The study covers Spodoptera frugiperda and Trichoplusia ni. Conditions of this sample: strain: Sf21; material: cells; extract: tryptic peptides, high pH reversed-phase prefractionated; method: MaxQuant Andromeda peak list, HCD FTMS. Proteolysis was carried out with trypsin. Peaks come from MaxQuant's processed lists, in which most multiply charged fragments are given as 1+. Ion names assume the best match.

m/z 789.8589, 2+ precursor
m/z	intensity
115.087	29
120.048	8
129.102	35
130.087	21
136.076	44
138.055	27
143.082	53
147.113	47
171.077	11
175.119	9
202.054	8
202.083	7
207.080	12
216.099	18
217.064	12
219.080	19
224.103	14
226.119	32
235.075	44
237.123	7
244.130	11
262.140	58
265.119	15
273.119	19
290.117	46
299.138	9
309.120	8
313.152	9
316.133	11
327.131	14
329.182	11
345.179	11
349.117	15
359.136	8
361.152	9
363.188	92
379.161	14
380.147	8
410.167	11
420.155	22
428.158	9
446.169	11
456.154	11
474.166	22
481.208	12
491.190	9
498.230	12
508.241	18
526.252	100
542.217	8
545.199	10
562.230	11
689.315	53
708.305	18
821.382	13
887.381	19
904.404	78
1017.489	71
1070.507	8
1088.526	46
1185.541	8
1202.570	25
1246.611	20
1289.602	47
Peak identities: a2 (115.087) | y1-H2O (129.102) | y1-NH3 (130.087) | Y immonium (136.076) | b2 (143.082) | y1 (147.113) | internal-SN (202.083) | internal-M(ox)S-CO (207.080) | internal-NT (216.099) | internal-M(ox)S-H2O (217.064) | internal-AM(ox) (219.080) | b3-CH4SO (226.119) | internal-M(ox)S (235.075) | internal-TY-CO (237.123) | y2-H2O (244.130) | y2 (262.140) | internal-TY (265.119) | internal-SNA (273.119) | b3 (290.117) | b4-CH4SO (313.152) | internal-LNT (329.182) | y3-H2O (345.179) | internal-M(ox)SN (349.117) | b4-H2O (359.136) | internal-NTY-H2O (361.152) | y3 (363.188) | internal-NTY (379.161) | internal-YTD (380.147) | internal-AM(ox)SN (420.155) | b5-NH3 (474.166) | b5 (491.190) | b6-CH4SO (498.230) | y4-H2O (508.241) | y4 (526.252) | b6-NH3 (545.199) | b6 (562.230) | y5 (689.315) | y7-NH3 (887.381) | y7 (904.404) | y8 (1017.489) | y9-H2O (1070.507) | y9 (1088.526) | y10-NH3 (1185.541) | y10 (1202.570) | y11 (1289.602)
Candidate peptides:
  AAM(ox)SNALNTYYTDK, probability 99%
Modifications: oxidation on M3
Chemical formula: C67H103N17O25S
Theoretical neutral mass: 1577.7032 Da
Precursor mass error: +0.0 ppm
Explained intensity: 84%
Bonds covered: 11 of 13
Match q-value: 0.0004
Protein: Exocyst complex component 5 (LOC118275830, A0A9R0DE52)
Residues: 365-378
Measured neutral mass: 1577.703 Da